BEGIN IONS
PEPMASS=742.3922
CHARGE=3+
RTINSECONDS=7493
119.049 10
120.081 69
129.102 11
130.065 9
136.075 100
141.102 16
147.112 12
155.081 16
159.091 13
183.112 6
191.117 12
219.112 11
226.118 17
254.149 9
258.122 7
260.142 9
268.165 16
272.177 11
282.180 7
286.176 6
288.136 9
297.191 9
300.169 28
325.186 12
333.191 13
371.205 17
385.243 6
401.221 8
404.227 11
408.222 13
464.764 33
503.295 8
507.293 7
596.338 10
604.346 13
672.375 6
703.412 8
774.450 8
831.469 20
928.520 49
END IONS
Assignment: ATLVC[Propionamide]LISDFYPGAVTVAWK
Estimated confidence: 70%
Competing matches: n/a
Measured neutral mass: 2224.155 Da
Identified fragments: {"120.081": "F immonium", "129.102": "y1-H2O", "136.075": "Y immonium", "147.112": "y1", "155.081": "b2-H2O", "159.091": "W immonium", "226.118": "internal-PGA", "258.122": "internal-AW", "260.142": "internal-C[Propionamide]L-CO", "268.165": "b3-H2O", "286.176": "b3", "288.136": "internal-C[Propionamide]L", "325.186": "internal-PGAV", "333.191": "y2", "385.243": "b4", "401.221": "internal-C[Propionamide]LI", "404.227": "y3", "464.764": "y9^2", "503.295": "y4", "604.346": "y5", "672.375": "b6", "703.412": "y6", "774.450": "y7", "831.469": "y8", "928.520": "y9"}

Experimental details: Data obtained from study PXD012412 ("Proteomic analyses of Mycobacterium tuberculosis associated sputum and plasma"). The study covers Mycobacterium tuberculosis and Homo sapiens. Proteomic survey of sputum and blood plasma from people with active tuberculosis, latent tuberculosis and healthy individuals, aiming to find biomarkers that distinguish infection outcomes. Recorded for this sample: extract: FASP tryptic digest. The digesting enzyme was trypsin. For these measurements the instrument was Q Exactive and fragmentation was done by HCD.